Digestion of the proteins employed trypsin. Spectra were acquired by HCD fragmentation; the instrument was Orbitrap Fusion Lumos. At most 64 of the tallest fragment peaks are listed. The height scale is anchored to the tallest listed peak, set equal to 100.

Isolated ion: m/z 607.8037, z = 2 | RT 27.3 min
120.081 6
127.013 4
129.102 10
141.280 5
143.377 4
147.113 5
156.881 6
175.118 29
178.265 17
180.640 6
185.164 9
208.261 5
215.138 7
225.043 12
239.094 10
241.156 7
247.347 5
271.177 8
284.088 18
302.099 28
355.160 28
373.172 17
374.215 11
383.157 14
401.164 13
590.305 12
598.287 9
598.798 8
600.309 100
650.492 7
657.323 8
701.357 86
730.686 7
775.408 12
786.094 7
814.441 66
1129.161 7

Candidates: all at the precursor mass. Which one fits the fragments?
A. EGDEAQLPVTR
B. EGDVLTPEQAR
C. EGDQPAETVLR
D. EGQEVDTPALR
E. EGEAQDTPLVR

Answer: B

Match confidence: 0.99
Identified fragments: 600.309 y5, 701.357 y6, 814.441 y7, 175.118 y1, 355.160 internal-PEQ, 302.099 b3, 284.088 b3-H2O, 373.172 a4, 383.157 b4-H2O, 401.164 b4, 374.215 y3, 598.798 prec-H2O²⁺, 215.138 internal-LT